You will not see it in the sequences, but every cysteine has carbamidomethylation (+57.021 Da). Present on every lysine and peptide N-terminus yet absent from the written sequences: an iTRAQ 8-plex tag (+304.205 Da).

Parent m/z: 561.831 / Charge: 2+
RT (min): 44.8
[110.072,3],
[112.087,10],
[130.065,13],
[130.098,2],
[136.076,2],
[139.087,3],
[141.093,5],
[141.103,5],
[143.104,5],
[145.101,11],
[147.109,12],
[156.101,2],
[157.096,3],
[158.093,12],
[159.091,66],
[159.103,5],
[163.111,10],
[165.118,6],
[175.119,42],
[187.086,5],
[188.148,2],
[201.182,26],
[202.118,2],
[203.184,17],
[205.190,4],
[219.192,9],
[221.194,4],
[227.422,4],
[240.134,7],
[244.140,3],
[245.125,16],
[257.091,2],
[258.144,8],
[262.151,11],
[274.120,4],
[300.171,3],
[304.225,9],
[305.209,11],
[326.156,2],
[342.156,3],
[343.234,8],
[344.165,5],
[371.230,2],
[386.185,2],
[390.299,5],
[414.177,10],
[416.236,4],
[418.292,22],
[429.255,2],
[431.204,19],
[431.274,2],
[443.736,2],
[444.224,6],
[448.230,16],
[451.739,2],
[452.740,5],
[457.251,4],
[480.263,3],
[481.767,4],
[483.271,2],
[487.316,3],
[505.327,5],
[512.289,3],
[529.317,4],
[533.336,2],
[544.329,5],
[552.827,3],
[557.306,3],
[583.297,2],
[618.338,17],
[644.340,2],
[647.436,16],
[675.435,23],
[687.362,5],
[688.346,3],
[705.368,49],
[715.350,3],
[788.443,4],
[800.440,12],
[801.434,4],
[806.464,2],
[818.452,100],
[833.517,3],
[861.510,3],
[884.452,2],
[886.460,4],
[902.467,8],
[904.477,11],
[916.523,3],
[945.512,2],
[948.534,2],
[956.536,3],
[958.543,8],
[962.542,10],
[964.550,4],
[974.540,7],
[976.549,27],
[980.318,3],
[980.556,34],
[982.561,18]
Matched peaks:
  175.119 y1
  262.151 y2
  448.230 y3
  618.338 y5
  705.368 y6
  418.292 b1
  505.327 b2
  675.435 b4
  861.510 b5
  948.534 b6
  158.093 y1-NH3
  244.140 y2-H2O
  245.125 y2-NH3
  431.204 y3-NH3
  687.362 y6-H2O
  688.346 y6-NH3
  487.316 b2-H2O
  390.299 a1
  647.436 a4
  833.517 a5
  552.827 prec-H2O++
  240.134 int SGL-H2O
  258.144 int SGL
  444.224 int SGLW
  112.087 imm(R-NH3)
  159.091 imm(W)
Call: LSGLWSR
Confidence: good
Elemental formula: C44[13C]7H83N14[15N]O13 | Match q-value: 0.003 | Residues whose order the peaks leave open: G3-L4

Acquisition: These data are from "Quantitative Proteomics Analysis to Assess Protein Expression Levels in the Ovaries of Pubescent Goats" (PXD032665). The material is from Capra hircus. Recorded for this sample: strain: Anhui white goat; material: ovary; itraq mix: prepubertal and pubertal ovaries. Cleavage enzyme: trypsin. The instrument in this experiment was Q Exactive HF.